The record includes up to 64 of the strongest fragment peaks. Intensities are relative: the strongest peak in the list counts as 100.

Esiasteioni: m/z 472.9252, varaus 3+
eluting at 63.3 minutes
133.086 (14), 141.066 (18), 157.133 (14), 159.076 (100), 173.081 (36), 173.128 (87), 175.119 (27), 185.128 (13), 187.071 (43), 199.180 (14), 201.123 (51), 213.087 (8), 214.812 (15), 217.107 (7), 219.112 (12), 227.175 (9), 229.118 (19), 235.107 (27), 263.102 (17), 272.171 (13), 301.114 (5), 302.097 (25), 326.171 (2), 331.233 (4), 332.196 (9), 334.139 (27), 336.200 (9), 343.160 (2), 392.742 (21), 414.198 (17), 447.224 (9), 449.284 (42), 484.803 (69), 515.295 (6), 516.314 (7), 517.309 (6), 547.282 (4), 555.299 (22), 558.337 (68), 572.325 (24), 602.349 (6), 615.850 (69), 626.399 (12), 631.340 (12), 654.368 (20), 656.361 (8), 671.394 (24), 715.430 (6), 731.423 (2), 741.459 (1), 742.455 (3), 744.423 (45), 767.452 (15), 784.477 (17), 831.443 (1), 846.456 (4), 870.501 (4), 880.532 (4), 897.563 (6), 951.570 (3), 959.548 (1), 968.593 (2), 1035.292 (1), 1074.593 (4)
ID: DADFALLVGSRPR (0.99)
PTMs: none
Molecular formula: C62H101N19O19
Calculated monoisotopic mass: 1415.7521 Da
Precursor error: +1.2 ppm
Neutral mass: 1415.754 Da
What each peak is: 157.133 = internal AL-CO | 159.076 = a2 | 175.119 = y1 | 185.128 = internal AL | 187.071 = b2 | 199.180 = internal LL-CO | 219.112 = internal FA | 227.175 = internal LL | 235.107 = internal DF-CO | 263.102 = internal DF | 272.171 = y2 | 302.097 = b3 | 332.196 = internal FAL | 334.139 = internal ADF | 336.200 = y6 2+ | 392.742 = y7 2+ | 447.224 = internal DFAL | 449.284 = y8 2+ | 484.803 = y9 2+ | 555.299 = y5-NH3 | 558.337 = y10 2+ | 572.325 = y5 | 615.850 = y11 2+ | 654.368 = y6-NH3 | 671.394 = y6 | 767.452 = y7-NH3 | 784.477 = y7 | 880.532 = y8-NH3 | 897.563 = y8 | 951.570 = y9-NH3 | 968.593 = y9

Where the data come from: Enzymatic digestion was performed using trypsin. Acquisition was done on Q Exactive.